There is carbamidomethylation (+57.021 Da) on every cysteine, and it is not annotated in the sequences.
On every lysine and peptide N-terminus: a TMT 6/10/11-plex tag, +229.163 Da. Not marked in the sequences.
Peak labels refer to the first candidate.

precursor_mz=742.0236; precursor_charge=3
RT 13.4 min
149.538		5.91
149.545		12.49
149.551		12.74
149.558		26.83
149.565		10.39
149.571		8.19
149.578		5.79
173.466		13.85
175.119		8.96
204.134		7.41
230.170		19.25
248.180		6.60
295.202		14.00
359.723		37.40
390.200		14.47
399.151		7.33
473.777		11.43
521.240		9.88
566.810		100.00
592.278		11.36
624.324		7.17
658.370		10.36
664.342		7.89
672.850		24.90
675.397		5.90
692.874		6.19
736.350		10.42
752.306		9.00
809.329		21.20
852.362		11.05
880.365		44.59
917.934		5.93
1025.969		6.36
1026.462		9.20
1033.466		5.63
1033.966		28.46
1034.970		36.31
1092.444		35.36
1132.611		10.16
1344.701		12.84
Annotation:
y1	175.119
whole tag	230.170
y3++	295.202
y4++	359.723
b1	390.200
internal PN(deam)GE	399.151
y6++	473.777
b2	521.240
y8++	566.810
b3	592.278
y9++	624.324
y10-NH3++	664.342
y10++	672.850
precursor-NH3+++	736.350
b4	752.306
b5	809.329
b6	880.365
y15++	917.934
b8	1092.444
y8	1132.611
y10	1344.701
Top candidate: CMACGAPN(deam)GEIDEGKR
Confidence: confident
Elemental formula: C84[13C]8H152N24[15N]2O31S3; Error: +0.1 ppm; Bonds covered: 12 of 15; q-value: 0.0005; Source protein: Endoplasmic reticulum junction formation protein lunapark (CTHT_0011300, G0S0U8); Precursor neutral mass: 2223.049 Da

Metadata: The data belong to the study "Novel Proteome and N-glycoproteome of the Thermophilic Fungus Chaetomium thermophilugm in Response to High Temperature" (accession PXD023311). This one is from Thermochaetoides thermophila. The sample: strain: CGMCC 3.17990; material: mycelium; medium: CCM medium; time: 3 days growth; temperature: 30, 50 and 55 °C mixed in one TMT set; fraction: 4. Proteins were subjected to digestion with trypsin. MS instrument: Q Exactive Plus | fragmentation: HCD.